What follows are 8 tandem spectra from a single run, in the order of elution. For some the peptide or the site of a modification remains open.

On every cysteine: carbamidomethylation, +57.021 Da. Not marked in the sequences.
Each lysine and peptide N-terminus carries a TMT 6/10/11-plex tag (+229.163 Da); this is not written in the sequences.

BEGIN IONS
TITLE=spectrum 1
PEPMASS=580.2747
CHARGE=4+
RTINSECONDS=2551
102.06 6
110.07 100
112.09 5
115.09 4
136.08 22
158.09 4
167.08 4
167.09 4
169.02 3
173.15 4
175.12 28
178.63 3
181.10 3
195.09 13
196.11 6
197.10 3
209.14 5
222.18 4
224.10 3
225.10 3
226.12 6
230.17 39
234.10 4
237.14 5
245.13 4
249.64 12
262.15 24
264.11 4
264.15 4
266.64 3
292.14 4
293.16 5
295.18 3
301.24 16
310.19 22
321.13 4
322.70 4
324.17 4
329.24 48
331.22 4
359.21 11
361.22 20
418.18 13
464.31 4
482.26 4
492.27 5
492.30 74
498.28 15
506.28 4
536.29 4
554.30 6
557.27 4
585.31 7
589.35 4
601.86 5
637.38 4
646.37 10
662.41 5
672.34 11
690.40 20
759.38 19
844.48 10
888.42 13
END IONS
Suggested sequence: VYPTPGHGS(+79.97)PQESSSHVSR - confident, 98%
PTMs: phosphorylation on S9 | Elemental formula: C93[13C]4H150N28[15N]O35P | Calculated mass: 2317.0691 Da | Mass error: +0.2 ppm | Bond coverage: 14 of 18 | Protein: Protein FAM110B (Fam110b, Q8C739) | Position in protein: 164-182 | Species: Mus musculus | Neutral mass: 2317.070 Da
Peak labels: 102.06 E immonium; 110.07 H immonium; 112.09 R-NH3 immonium; 136.08 Y immonium; 158.09 y(1)-NH3; 167.09 int. GH-CO; 175.12 y(1); 195.09 int. GH; 197.10 int. SH-CO; 209.14 int. HV-CO; 225.10 int. SH; 226.12 int. PQ; 230.17 tag ion; 237.14 int. HV; 245.13 y(2)-NH3; 249.64 y(4)^2+; 262.15 y(2); 292.14 int. PGH; 293.16 y(5)^2+; 301.24 a(1); 324.17 int. SHV; 329.24 b(1); 361.22 y(3); 464.31 a(2); 482.26 b(7)-H2O^2+; 492.30 b(2); 498.28 y(4); 554.30 b(9)-H3PO4^2+; 557.27 y(10)^2+; 585.31 y(5); 589.35 b(3); 662.41 a(4); 672.34 y(6); 690.40 b(4); 759.38 y(7); 844.48 b(6); 888.42 y(8)

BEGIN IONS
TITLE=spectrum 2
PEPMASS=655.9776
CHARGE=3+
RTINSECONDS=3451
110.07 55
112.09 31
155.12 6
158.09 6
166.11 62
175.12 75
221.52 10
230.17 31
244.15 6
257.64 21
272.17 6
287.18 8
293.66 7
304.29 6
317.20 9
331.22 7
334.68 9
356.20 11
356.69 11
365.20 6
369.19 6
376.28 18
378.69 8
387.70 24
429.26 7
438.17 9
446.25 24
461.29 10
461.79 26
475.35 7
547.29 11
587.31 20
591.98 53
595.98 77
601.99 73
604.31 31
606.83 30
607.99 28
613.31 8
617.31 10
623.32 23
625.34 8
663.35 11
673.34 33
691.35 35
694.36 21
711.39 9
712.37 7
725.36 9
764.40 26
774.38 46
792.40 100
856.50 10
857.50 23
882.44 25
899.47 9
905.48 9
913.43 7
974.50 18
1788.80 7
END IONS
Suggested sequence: SETGSTISM(+15.99)SS(+79.97)LERR - possible, 50%; alternatively SETGSTISM(+15.99)S(+79.97)SLERR - unlikely, 35%; alternatively SETGSTIS(+79.97)M(+15.99)SSLERR - unlikely, 10%
Neutral mass: 1964.911 Da
Peak labels for the first candidate: 112.09 R-NH3 immonium; 158.09 y(1)-NH3; 166.11 y(2)^2+; 175.12 y(1); 230.17 tag ion; 287.18 y(4)^2+; 317.20 b(1); 331.22 y(2); 365.20 y(6)-H3PO4^2+; 446.25 b(2); 547.29 b(3); 604.31 b(4); 623.32 p-H3PO4^3+; 663.35 a(5); 673.34 b(5)-H2O; 691.35 b(5); 764.40 a(6); 774.38 b(6)-H2O; 792.40 b(6); 905.48 b(7); 974.50 b(8)-H2O

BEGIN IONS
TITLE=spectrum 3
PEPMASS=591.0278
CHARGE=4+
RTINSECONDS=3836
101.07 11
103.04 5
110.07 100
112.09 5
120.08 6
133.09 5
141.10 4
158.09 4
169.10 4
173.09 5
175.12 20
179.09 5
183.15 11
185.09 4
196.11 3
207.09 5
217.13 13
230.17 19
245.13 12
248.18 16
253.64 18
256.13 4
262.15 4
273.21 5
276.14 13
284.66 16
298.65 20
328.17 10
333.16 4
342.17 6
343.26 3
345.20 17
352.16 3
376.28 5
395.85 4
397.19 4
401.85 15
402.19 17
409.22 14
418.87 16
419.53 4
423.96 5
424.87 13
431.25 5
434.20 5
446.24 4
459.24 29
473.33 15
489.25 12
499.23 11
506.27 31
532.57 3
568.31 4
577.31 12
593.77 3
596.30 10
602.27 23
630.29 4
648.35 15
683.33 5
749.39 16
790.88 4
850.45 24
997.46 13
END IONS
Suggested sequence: DNHSQADHS(+79.97)PLTTAAPFSR - confident, 99%
PTMs: phosphorylation on S9 | Elemental formula: C94[13C]4H151N29[15N]O36P | Calculated mass: 2360.0749 Da | Mass error: +3.0 ppm | Bond coverage: 13 of 18 | Neutral mass: 2360.082 Da
Peak labels: 101.07 Q immonium; 110.07 H immonium; 112.09 R-NH3 immonium; 120.08 F immonium; 141.10 int. AP-CO; 158.09 y(1)-NH3; 169.10 int. AP; 173.09 int. TA; 175.12 y(1); 196.11 y(3)-H2O^2+; 230.17 tag ion; 245.13 y(2)-NH3; 253.64 y(4)^2+; 262.15 y(2); 298.65 b(3)^2+; 333.16 b(4)-H2O^2+; 342.17 b(4)^2+; 345.20 b(1); 397.19 b(5)-H2O^2+; 409.22 y(3); 431.25 a(2); 459.24 b(2); 489.25 y(4)-NH3; 499.23 b(7)^2+; 506.27 y(4); 568.31 a(3); 577.31 y(5); 596.30 b(3); 602.27 b(9)-H3PO4^2+; 648.35 y(6); 683.33 b(4); 749.39 y(7); 850.45 y(8); 997.46 b(7)

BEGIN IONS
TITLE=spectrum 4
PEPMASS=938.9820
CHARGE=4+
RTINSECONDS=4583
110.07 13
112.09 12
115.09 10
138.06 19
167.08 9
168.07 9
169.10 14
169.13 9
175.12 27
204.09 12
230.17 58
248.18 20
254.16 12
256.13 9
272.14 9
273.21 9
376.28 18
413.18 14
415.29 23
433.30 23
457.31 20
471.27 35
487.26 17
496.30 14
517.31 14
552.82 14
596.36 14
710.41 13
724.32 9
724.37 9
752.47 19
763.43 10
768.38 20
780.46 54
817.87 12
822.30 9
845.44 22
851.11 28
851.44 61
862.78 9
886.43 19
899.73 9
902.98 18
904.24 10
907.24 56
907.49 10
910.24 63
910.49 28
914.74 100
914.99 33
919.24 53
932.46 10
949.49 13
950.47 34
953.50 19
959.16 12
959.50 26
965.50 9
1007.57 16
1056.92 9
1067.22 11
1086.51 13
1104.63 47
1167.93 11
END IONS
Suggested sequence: ARPPEPRPPSTPAPPVRDSCSS(+79.97)PPSLNYGK - unlikely, 30%; alternatively ARPPEPRPPST(+79.97)PAPPVRDSCSSPPSLNYGK - unlikely, 30%; alternatively ARPPEPRPPS(+79.97)TPAPPVRDSCSSPPSLNYGK - unlikely, 10%; alternatively ARPPEPRPPSTPAPPVRDS(+79.97)CSSPPSLNYGK - unlikely, 10%
Neutral mass: 3751.899 Da
Peak labels for the first candidate: 112.09 R-NH3 immonium; 230.17 tag ion; 273.21 a(1); 376.28 y(1); 415.29 y(2)-H2O; 433.30 y(2); 457.31 b(2); 517.31 b(7)^2+; 552.82 y(8)^2+; 596.36 y(3); 710.41 y(4); 752.47 a(5); 763.43 b(5)-NH3; 780.46 b(5); 1007.57 y(7); 1104.63 y(8)

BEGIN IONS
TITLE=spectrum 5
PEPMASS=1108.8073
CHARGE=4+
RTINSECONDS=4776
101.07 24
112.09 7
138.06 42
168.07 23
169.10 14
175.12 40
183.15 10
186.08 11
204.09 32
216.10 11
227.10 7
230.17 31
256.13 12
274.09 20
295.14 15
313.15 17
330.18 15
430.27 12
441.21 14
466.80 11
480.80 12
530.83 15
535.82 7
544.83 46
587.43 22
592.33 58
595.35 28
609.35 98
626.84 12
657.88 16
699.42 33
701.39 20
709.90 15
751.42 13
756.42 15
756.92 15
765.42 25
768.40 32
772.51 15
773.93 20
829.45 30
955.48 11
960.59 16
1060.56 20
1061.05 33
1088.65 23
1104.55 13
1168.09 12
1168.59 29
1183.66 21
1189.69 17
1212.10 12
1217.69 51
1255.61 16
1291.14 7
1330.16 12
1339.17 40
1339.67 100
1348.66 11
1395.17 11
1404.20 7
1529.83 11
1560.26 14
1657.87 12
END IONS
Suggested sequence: KANSTQEPSQQPASSGASPLSASEGPES(+79.97)PGSSRPSVAGLR - probable, 90%
PTMs: phosphorylation on S28 | Elemental formula: C175[13C]8H302N53[15N]2O70P | Calculated mass: 4431.1709 Da | Mass error: +6.6 ppm | Bond coverage: 13 of 39 | Protein: PDZ and LIM domain protein 5 (Pdlim5, Q8CI51) | Position in protein: 305-344 | Species: Mus musculus | Neutral mass: 4431.200 Da
Peak labels: 101.07 Q immonium; 112.09 R-NH3 immonium; 169.10 int. PA; 175.12 y(1); 216.10 int. SQ; 227.10 int. EP; 230.17 tag ion; 256.13 int. PAS; 295.14 int. PSQ-H2O; 313.15 int. PSQ; 430.27 b(4)^2+; 441.21 int. PSQQ; 480.80 b(5)^2+; 535.82 b(6)-H2O^2+; 544.83 b(6)^2+; 587.43 b(1); 592.33 y(12)^2+; 609.35 b(7)^2+; 626.84 y(13)-H3PO4^2+; 657.88 b(8)^2+; 699.42 y(7); 701.39 b(9)^2+; 756.42 b(10)-H2O^2+; 756.92 b(10)-NH3^2+; 765.42 b(10)^2+; 768.40 y(16)-H3PO4^2+; 772.51 b(3); 829.45 b(11)^2+; 955.48 y(20)-H3PO4^2+; 960.59 b(5); 1088.65 b(6); 1104.55 p-NH3^4+; 1168.09 y(25)-H3PO4^2+; 1168.59 y(25)-H3PO4^2+ isotope; 1183.66 y(12); 1189.69 a(7); 1217.69 b(7); 1339.17 y(29)-H3PO4^2+; 1339.67 y(29)-H3PO4^2+ isotope; 1529.83 b(10)

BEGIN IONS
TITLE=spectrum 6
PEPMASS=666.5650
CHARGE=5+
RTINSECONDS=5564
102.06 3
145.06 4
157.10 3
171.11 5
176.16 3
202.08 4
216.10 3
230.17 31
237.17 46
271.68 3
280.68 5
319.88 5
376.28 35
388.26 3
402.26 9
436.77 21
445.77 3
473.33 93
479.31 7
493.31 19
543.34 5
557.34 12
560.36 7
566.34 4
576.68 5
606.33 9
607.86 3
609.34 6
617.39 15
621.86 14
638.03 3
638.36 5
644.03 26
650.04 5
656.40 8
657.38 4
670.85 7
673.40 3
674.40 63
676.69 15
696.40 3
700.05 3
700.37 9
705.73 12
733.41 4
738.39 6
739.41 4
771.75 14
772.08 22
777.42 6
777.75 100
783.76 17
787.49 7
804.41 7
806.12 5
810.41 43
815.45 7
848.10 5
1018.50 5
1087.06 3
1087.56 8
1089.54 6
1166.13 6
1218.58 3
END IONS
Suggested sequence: SKES(+79.97)LQEAGKSDANTDLIGGSPK - probable, 90%; alternatively S(+79.97)KESLQEAGKSDANTDLIGGSPK - unlikely, 10%
PTMs: phosphorylation on S4 | Elemental formula: C128[13C]16H243N32[15N]4O50P | Calculated mass: 3327.7735 Da | Mass error: +4.5 ppm | Bond coverage: 14 of 22 | Protein: Monocarboxylate transporter 1 (Slc16a1, P53986) | Position in protein: 210-232 | Species: Mus musculus | Neutral mass: 3327.789 Da
Peak labels for the first candidate: 102.06 E immonium; 145.06 int. GS; 171.11 int. IG; 202.08 int. GGS; 216.10 int. NT; 230.17 tag ion; 237.17 y(2)^2+; 271.68 y(3)-H2O^2+; 280.68 y(3)^2+; 376.28 y(1); 402.26 b(3)^2+; 436.77 b(4)-H3PO4^2+; 473.33 y(2); 493.31 b(5)-H3PO4^2+; 557.34 b(6)-H3PO4^2+; 560.36 y(3); 606.33 b(6)^2+; 609.34 b(10)^3+; 617.39 y(4); 621.86 b(7)-H3PO4^2+; 656.40 y(5)-H2O; 657.38 y(5)-NH3; 670.85 b(7)^2+; 674.40 y(5); 676.69 b(12)^3+; 700.37 b(13)^3+; 738.39 b(14)^3+; 787.49 y(6); 810.41 b(16)^3+; 848.10 b(17)^3+; 1166.13 b(16)-H3PO4^2+

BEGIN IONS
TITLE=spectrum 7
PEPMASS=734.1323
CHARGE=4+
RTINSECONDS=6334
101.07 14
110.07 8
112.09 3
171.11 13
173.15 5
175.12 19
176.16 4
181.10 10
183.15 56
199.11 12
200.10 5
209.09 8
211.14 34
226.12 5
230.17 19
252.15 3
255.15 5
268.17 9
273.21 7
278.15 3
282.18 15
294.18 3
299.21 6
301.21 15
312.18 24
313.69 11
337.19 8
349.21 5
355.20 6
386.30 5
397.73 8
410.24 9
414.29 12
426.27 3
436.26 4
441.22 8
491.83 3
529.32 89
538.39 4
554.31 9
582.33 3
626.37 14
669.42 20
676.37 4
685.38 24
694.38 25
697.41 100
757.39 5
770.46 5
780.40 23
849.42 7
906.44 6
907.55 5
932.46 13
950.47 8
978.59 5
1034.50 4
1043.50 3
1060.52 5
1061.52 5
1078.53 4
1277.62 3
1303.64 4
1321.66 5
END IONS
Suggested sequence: ALDPAPLAQPTPLGSVQTS(+79.97)PELEHR - confident, 98%
PTMs: phosphorylation on S19 | Elemental formula: C123[13C]4H207N33[15N]O43P | Calculated mass: 2932.4898 Da | Mass error: +3.5 ppm | Bond coverage: 12 of 24 | Protein: Transmembrane protein 266 (Tmem266, Q8BZB3) | Position in protein: 465-489 | Species: Mus musculus | Neutral mass: 2932.500 Da
Peak labels: 101.07 Q immonium; 110.07 H immonium; 112.09 R-NH3 immonium; 171.11 int. LG; 175.12 y(1); 181.10 int. PT-H2O; 183.15 int. PL-CO; 199.11 int. PT; 200.10 int. AQ; 211.14 int. PL; 226.12 int. QP; 230.17 tag ion; 268.17 int. PLG; 273.21 a(1); 282.18 int. APL; 301.21 b(1); 312.18 y(2); 355.20 int. PLGS; 386.30 a(2); 410.24 int. PLAQ; 414.29 b(2); 441.22 y(3); 529.32 b(3); 554.31 y(4); 582.33 int. PLGSVQ; 626.37 b(4); 669.42 a(5); 697.41 b(5); 780.40 y(6); 849.42 y(7)-H3PO4; 907.55 b(7); 950.47 y(8)-H3PO4; 978.59 b(8); 1061.52 y(19)-H2O^2+; 1078.53 y(9)-H3PO4; 1321.66 y(12)-H3PO4

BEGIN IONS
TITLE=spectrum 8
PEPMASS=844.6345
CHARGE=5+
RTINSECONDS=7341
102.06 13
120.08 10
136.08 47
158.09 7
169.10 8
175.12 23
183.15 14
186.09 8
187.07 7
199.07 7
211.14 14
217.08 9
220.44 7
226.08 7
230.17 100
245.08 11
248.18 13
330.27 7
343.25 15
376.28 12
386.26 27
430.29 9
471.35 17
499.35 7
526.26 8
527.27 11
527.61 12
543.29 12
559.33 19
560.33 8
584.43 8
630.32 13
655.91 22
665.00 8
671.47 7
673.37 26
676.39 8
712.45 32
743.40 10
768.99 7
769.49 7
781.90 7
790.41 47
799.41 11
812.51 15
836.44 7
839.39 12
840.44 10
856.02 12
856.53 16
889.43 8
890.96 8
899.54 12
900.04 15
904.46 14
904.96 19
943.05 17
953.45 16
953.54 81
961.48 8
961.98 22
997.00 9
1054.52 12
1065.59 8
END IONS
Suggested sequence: ISENYS(+79.97)DKSDVENADESSSSILKPLISPAAER - likely, 75%; alternatively ISENYSDKS(+79.97)DVENADESSSSILKPLISPAAER - unlikely, 20%
Protein: Electrogenic sodium bicarbonate cotransporter 1 (Slc4a4, O88343) | Position in protein: 60-91 | Species: Mus musculus | Neutral mass: 4218.136 Da
Peak labels for the first candidate: 102.06 E immonium; 136.08 Y immonium; 158.09 y(1)-NH3; 169.10 int. PA; 175.12 y(1); 183.15 int. PL-CO; 186.09 int. NA; 187.07 int. AD; 199.07 int. SE-H2O; 211.14 int. PL; 217.08 int. SE; 230.17 tag ion; 245.08 int. DE; 343.25 b(1); 430.29 b(2); 471.35 int. LK; 526.26 y(5)-NH3; 543.29 y(5); 559.33 b(3); 560.33 int. DKS; 584.43 int. ILK; 630.32 y(6); 655.91 y(10)^2+; 671.47 int. SILK; 673.37 b(4); 712.45 y(11)^2+; 743.40 y(7); 768.99 y(12)^2+; 769.49 y(12)^2+ isotope; 790.41 b(10)-H3PO4^2+; 812.51 y(13)^2+; 836.44 b(5); 839.39 b(10)^2+; 856.02 y(14)^2+; 856.53 y(14)^2+ isotope; 899.54 y(15)^2+; 900.04 y(15)^2+ isotope; 904.46 b(12)-H3PO4^2+; 904.96 b(12)-H3PO4^2+ isotope; 943.05 y(16)^2+; 953.45 b(12)^2+; 953.54 y(9); 961.48 b(13)-H3PO4^2+; 997.00 b(14)-H3PO4^2+; 1054.52 b(15)-H3PO4^2+

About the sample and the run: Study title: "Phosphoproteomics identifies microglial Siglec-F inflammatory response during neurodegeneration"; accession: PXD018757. The origin of the sample is Mus musculus. Conditions of this sample: method: TMT labelled, phosphopeptide enrichment, LC-MS/MS. Proteolysis: trypsin. Which fragmentation method? HCD.